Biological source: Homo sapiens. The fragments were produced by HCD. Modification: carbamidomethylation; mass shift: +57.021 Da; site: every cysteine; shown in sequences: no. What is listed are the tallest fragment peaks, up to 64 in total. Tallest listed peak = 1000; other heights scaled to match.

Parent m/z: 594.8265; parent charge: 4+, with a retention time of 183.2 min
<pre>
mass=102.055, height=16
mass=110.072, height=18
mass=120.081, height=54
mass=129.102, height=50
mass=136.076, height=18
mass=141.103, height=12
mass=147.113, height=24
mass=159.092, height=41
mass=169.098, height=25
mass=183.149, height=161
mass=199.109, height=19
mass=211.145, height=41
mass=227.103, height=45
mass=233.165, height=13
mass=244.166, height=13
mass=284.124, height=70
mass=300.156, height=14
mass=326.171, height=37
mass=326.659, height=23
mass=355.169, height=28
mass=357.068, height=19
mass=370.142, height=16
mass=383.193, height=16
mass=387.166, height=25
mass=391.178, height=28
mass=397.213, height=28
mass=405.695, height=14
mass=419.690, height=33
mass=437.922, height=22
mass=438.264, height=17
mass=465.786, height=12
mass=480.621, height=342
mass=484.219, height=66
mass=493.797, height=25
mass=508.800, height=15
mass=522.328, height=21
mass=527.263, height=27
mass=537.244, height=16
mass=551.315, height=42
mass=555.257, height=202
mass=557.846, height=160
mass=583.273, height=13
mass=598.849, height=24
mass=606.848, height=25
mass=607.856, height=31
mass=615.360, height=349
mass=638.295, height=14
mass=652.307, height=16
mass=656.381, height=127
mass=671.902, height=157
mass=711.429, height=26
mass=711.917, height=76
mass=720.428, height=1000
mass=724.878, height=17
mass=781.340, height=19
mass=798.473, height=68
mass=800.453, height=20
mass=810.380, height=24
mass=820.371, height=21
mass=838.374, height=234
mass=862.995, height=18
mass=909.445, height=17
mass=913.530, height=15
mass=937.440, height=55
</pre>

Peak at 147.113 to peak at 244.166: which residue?
The match is proline (P): gap 97.053, residue mass 97.053.

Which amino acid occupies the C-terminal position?
K = lysine.

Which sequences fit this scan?
PAWEAPEGVPIDAIIFGGRRPK [0.99]

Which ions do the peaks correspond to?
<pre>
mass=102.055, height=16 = imm. E
mass=110.072, height=18 = unassigned
mass=120.081, height=54 = imm. F
mass=129.102, height=50 = y1-18
mass=136.076, height=18 = unassigned
mass=141.103, height=12 = a2
mass=147.113, height=24 = y1
mass=159.092, height=41 = imm. W
mass=169.098, height=25 = b2
mass=183.149, height=161 = PI-28 internal
mass=199.109, height=19 = PE-28 internal
mass=211.145, height=41 = PI internal
mass=227.103, height=45 = PE internal
mass=233.165, height=13 = unassigned
mass=244.166, height=13 = y2
mass=284.124, height=70 = PEG internal
mass=300.156, height=14 = IDA internal
mass=326.171, height=37 = PID internal
mass=326.659, height=23 = unassigned
mass=355.169, height=28 = unassigned
mass=357.068, height=19 = unassigned
mass=370.142, height=16 = unassigned
mass=383.193, height=16 = PEGV internal
mass=387.166, height=25 = AWE internal
mass=391.178, height=28 = unassigned
mass=397.213, height=28 = unassigned
mass=405.695, height=14 = unassigned
mass=419.690, height=33 = unassigned
mass=437.922, height=22 = unassigned
mass=438.264, height=17 = unassigned
mass=465.786, height=12 = y8^2
mass=480.621, height=342 = y13^3
mass=484.219, height=66 = b4
mass=493.797, height=25 = unassigned
mass=508.800, height=15 = unassigned
mass=522.328, height=21 = y9^2
mass=527.263, height=27 = a5
mass=537.244, height=16 = b5-18
mass=551.315, height=42 = unassigned
mass=555.257, height=202 = b5
mass=557.846, height=160 = y10^2
mass=583.273, height=13 = unassigned
mass=598.849, height=24 = unassigned
mass=606.848, height=25 = y11-17^2
mass=607.856, height=31 = unassigned
mass=615.360, height=349 = y11^2
mass=638.295, height=14 = unassigned
mass=652.307, height=16 = b6
mass=656.381, height=127 = unassigned
mass=671.902, height=157 = y12^2
mass=711.429, height=26 = y13-18^2
mass=711.917, height=76 = y13-17^2
mass=720.428, height=1000 = y13^2
mass=724.878, height=17 = unassigned
mass=781.340, height=19 = unassigned
mass=798.473, height=68 = y15^2
mass=800.453, height=20 = y7-17
mass=810.380, height=24 = a8
mass=820.371, height=21 = unassigned
mass=838.374, height=234 = b8
mass=862.995, height=18 = y16^2
mass=909.445, height=17 = a9
mass=913.530, height=15 = y8-17
mass=937.440, height=55 = b9
</pre>

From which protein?
Phosphoenolpyruvate carboxykinase [GTP], mitochondrial (PCK2, Q16822), residues 436 to 457.

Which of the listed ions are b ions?
b2, b4, b5, b6, b8 and b9.

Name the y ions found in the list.
y1, y2, y8, y9, y10, y11, y12, y13, y15 and y16.

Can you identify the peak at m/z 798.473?
That's y15^2 at m/z 798.473, in other words the last 15 residues (GVPIDAIIFGGRRPK), charge 2+.